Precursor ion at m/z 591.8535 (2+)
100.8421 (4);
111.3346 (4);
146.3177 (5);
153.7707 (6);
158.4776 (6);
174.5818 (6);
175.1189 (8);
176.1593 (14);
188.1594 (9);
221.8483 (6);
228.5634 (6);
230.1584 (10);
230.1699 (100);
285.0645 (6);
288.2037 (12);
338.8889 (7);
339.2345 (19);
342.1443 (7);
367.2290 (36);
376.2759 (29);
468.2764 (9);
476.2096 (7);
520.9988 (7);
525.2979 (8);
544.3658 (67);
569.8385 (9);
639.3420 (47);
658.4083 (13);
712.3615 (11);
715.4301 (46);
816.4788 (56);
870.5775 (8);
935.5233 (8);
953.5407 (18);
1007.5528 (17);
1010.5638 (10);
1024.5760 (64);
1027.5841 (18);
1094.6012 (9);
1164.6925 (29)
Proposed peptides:
1. [TMT6plex]-HTGNPAK[TMT6plex]: 98%
PTMs: a TMT 6/10/11-plex tag on the N-terminus and a TMT 6/10/11-plex tag on K7
Elemental formula: C46[13C]8H89N13[15N]2O14
Error: +0.2 ppm
Intensity explained: 56%
Cleavages seen: 5 of 6
From protein: Prenylcysteine oxidase 1 (PCYOX1, A0A8C0QQV5)
Precursor neutral mass: 1181.692 Da
Residues the ladder does not order: P5-A6
Ion assignments:
tag ion	230.1699
a1	339.2345
b1	367.2290
y1	376.2759
b2	468.2764
b3	525.2979
y3	544.3658
b4	639.3420
y4	658.4083
y5	715.4301
y6	816.4788

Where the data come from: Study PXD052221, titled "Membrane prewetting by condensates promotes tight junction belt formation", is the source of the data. The sample analysed here came from Canis lupus familiaris. Conditions of this sample: strain: MDCK-II. The digestion used trypsin. Acquisition instrument: Orbitrap Fusion Lumos.